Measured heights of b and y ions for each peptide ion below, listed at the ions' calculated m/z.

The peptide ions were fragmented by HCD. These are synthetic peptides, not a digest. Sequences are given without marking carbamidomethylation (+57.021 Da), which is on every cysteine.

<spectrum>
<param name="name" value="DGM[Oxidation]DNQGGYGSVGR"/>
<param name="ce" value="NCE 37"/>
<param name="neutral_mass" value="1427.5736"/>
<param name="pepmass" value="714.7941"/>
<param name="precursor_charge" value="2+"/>
<mz>173.056 175.119 232.140 320.091 331.209 418.241 435.118 475.262 549.161 638.326 695.347 752.369 880.427 994.470 1109.497</mz>
<intensity>8 15 27 20 12 9 15 39 3 16 28 100 26 18 18</intensity>
<label>"b_2" "y_1" "y_2" "b_3" "y_3" "y_4" "b_4" "y_5" "b_5" "y_6" "y_7" "y_8" "y_9" "y_10" "y_11"</label>
</spectrum>

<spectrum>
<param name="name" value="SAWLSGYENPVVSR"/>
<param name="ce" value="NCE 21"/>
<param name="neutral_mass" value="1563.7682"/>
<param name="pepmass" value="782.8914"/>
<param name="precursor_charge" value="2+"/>
<mz>159.076 175.119 262.151 345.156 361.219 458.240 460.288 545.272 554.275 557.341 602.293 610.817 671.383 703.857 765.357 800.426 894.399 963.489 1008.442 1020.511 1107.543 1204.563 1220.627 1303.632</mz>
<intensity>2 3 28 81 11 41 1 24 2 22 8 12 23 45 15 33 8 21 7 63 100 3 27 7</intensity>
<label>"b_2" "y_1" "y_2" "b_3" "y_3" "b_4" "y_4" "b_5" "y_10^2" "y_5" "b_6" "y_11^2" "y_6" "y_12^2" "b_7" "y_7" "b_8" "y_8" "b_9" "y_9" "y_10" "b_11" "y_11" "b_12"</label>
</spectrum>

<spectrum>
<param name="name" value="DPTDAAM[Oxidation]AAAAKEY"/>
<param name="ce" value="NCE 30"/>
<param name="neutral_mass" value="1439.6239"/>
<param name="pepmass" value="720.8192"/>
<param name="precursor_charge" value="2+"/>
<mz>182.081 213.087 314.135 429.162 439.219 500.199 510.256 571.236 581.293 630.282 652.330 663.306 718.271 789.308 860.345 870.403 931.383 941.440 1002.420 1012.477 1127.504 1228.551</mz>
<intensity>21 60 97 85 97 100 98 45 71 73 55 48 48 45 52 46 60 60 59 52 67 36</intensity>
<label>"y_1" "b_2" "b_3" "b_4" "y_3" "b_5" "y_4" "b_6" "y_5" "b_13^2" "y_6" "y_13^2" "b_7" "b_8" "b_9" "y_8" "b_10" "y_9" "b_11" "y_10" "y_11" "y_12"</label>
</spectrum>

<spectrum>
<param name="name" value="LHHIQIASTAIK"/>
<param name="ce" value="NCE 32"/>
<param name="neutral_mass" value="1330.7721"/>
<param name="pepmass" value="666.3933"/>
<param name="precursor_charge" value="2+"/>
<mz>147.113 251.150 260.197 331.234 371.722 388.209 407.240 432.282 450.756 501.293 519.314 536.799 541.322 590.351 609.851 629.352 703.435 742.436 813.473 831.493 900.505 944.578 1001.553 1072.590 1081.636 1185.674</mz>
<intensity>22 100 14 6 2 44 9 5 2 12 9 2 81 13 32 10 12 7 11 37 3 39 2 9 56 3</intensity>
<label>"y_1" "b_2" "y_2" "y_3" "b_6^2" "b_3" "b_7^2" "y_4" "b_8^2" "b_4" "y_5" "b_10^2" "y_10^2" "y_6" "y_11^2" "b_5" "y_7" "b_6" "b_7" "y_8" "b_8" "y_9" "b_9" "b_10" "y_10" "b_11"</label>
</spectrum>

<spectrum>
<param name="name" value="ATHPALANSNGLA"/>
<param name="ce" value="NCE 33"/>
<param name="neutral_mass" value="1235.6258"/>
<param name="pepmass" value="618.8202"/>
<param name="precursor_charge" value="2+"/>
<mz>173.092 203.139 310.151 388.706 407.204 432.222 478.241 489.244 517.754 591.325 662.362 776.405 863.437 977.480 1034.501</mz>
<intensity>7 15 34 8 3 10 13 7 52 35 26 24 15 12 100</intensity>
<label>"b_2" "y_2" "b_3" "b_8^2" "b_4" "b_9^2" "b_5" "b_10^2" "b_11^2" "b_6" "b_7" "b_8" "b_9" "b_10" "b_11"</label>
</spectrum>

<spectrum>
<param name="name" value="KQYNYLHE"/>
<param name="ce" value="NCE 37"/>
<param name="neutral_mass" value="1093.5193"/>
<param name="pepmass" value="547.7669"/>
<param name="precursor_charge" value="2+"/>
<mz>148.060 257.161 285.119 398.203 420.224 534.267 561.267 675.310 697.330 810.414 838.373 966.432</mz>
<intensity>2 6 100 18 3 4 6 6 10 15 18 6</intensity>
<label>"y_1" "b_2" "y_2" "y_3" "b_3" "b_4" "y_4" "y_5" "b_5" "b_6" "y_6" "y_7"</label>
</spectrum>

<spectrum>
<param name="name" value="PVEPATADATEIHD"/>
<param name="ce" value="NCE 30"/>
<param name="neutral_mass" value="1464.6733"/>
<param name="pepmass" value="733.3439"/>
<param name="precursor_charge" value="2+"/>
<mz>197.128 271.104 326.171 384.188 423.224 513.230 522.236 570.762 595.309 614.278 635.283 666.825 685.315 781.373 871.379 972.427 1043.464 1082.500 1140.517 1269.559 1368.628</mz>
<intensity>93 9 100 2 4 3 1 25 4 2 6 1 16 8 18 2 9 2 77 20 4</intensity>
<label>"b_2" "y_2" "b_3" "y_3" "b_4" "y_4" "y_10^2" "y_11^2" "b_6" "y_5" "y_12^2" "b_13^2" "y_6" "b_8" "y_8" "y_9" "y_10" "b_11" "y_11" "y_12" "y_13"</label>
</spectrum>

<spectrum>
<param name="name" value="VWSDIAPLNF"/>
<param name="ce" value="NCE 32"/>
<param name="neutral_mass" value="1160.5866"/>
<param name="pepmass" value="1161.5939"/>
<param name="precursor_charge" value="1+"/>
<mz>166.086 280.129 286.155 373.187 393.213 488.214 490.266 561.303 601.298 672.335 769.388</mz>
<intensity>5 74 36 8 13 29 100 30 8 13 3</intensity>
<label>"y_1" "y_2" "b_2" "b_3" "y_3" "b_4" "y_4" "y_5" "b_5" "b_6" "b_7"</label>
</spectrum>

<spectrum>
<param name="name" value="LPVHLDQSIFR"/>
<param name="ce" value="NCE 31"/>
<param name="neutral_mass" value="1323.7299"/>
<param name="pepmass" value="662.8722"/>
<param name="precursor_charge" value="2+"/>
<mz>175.119 211.144 310.213 322.187 447.271 508.270 522.303 557.804 560.355 606.330 650.362 675.382 765.389 878.473 1015.532 1114.600 1211.653</mz>
<intensity>6 22 4 5 17 100 6 12 5 77 23 4 37 52 44 26 4</intensity>
<label>"y_1" "b_2" "b_3" "y_2" "b_4" "y_8^2" "y_4" "y_9^2" "b_5" "y_10^2" "y_5" "b_6" "y_6" "y_7" "y_8" "y_9" "y_10"</label>
</spectrum>

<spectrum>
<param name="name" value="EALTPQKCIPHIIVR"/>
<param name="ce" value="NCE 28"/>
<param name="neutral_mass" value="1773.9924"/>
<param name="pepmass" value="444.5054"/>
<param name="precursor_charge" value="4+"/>
<mz>175.119 274.187 319.211 367.737 387.271 421.917 454.268 487.950 500.355 504.295 525.645 549.324 568.342 632.371 637.414 680.898 734.467 847.551 1007.582</mz>
<intensity>3 1 1 8 8 2 100 39 9 4 4 2 13 4 3 10 11 2 2</intensity>
<label>"y_1" "y_2" "y_5^2" "y_6^2" "y_3" "y_10^3" "y_11^3" "y_12^3" "y_4" "y_8^2" "y_13^3" "y_14^3" "y_9^2" "y_10^2" "y_5" "y_11^2" "y_6" "y_7" "y_8"</label>
</spectrum>

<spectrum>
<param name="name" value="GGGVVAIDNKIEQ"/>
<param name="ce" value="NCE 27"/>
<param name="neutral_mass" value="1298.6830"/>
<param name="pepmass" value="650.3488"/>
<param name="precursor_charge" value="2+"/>
<mz>147.076 172.072 271.140 276.119 370.208 389.203 430.230 441.246 515.282 517.298 554.330 631.341 669.357 746.368 859.452 911.495 930.489 1024.579 1029.557 1153.621</mz>
<intensity>40 8 100 14 37 2 3 36 7 6 13 15 2 43 44 4 71 17 41 17</intensity>
<label>"y_1" "b_3" "b_4" "y_2" "b_5" "y_3" "y_7^2" "b_6" "y_9^2" "y_4" "b_7" "y_5" "b_8" "y_6" "y_7" "b_10" "y_8" "b_11" "y_9" "b_12"</label>
</spectrum>

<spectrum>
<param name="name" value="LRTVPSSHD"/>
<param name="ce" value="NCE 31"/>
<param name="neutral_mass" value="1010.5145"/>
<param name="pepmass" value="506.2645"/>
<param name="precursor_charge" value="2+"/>
<mz>270.192 271.104 358.136 371.240 439.746 445.168 449.723 470.309 542.221 567.361 641.289 654.393 741.425</mz>
<intensity>5 53 14 3 41 5 2 31 33 3 2 23 100</intensity>
<label>"b_2" "y_2" "y_3" "b_3" "b_8^2" "y_4" "y_8^2" "b_4" "y_5" "b_5" "y_6" "b_6" "b_7"</label>
</spectrum>

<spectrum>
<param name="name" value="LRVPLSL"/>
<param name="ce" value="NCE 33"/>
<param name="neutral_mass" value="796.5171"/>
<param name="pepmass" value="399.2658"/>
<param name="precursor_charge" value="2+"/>
<mz>132.102 219.134 233.660 270.192 369.261 466.314 579.398 666.430</mz>
<intensity>76 77 13 32 95 11 100 44</intensity>
<label>"y_1" "y_2" "b_4^2" "b_2" "b_3" "b_4" "b_5" "b_6"</label>
</spectrum>